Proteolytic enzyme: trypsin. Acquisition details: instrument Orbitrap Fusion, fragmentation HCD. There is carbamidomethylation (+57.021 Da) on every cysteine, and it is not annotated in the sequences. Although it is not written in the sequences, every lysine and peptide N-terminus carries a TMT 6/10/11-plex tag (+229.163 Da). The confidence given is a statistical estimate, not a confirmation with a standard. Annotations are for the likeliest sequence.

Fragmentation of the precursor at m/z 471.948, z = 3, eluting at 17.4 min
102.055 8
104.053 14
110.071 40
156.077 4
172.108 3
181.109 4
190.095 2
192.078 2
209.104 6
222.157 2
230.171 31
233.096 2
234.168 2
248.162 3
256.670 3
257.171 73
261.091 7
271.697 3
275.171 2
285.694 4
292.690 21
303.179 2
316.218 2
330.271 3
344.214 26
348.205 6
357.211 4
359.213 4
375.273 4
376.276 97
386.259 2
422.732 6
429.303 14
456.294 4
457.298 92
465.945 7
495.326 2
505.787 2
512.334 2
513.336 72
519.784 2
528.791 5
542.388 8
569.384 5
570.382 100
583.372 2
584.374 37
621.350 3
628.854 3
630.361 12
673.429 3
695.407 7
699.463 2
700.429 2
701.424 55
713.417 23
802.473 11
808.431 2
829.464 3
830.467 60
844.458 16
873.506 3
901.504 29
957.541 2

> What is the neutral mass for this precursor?
1412.822 Da. Working: subtract the proton mass 1.00728 from the m/z, then multiply by 3.

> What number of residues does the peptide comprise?
8 residues in total.

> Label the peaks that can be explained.
376.276 = y1 | 513.336 = y2 | 257.171 = y2++ | 584.374 = y3 | 292.690 = y3++ | 713.417 = y4 | 357.211 = y4++ | 844.458 = y5 | 422.732 = y5++ | 957.541 = y6 | 344.214 = b1 | 457.298 = b2 | 570.382 = b3 | 701.424 = b4 | 830.467 = b5 | 901.504 = b6 | 519.784 = b7++ | 495.326 = y2-H2O | 695.407 = y4-H2O | 348.205 = y4-H2O++ | 316.218 = a1 | 429.303 = a2 | 542.388 = a3 | 673.429 = a4 | 802.473 = a5 | 873.506 = a6 | 465.945 = p-H2O+++ | 181.109 = internal-AH-CO | 209.104 = internal-AH | 233.096 = internal-ME-CO | 261.091 = internal-ME | 102.055 = Imm-E | 104.053 = Imm-M | 110.071 = Imm-H | 230.171 = tag ion

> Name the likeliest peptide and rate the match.
NLIMEAHK
Confidence: secure, 99%

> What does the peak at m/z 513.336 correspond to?
m/z 513.336, ion y2, the last 2 residues (HK), charge 1+.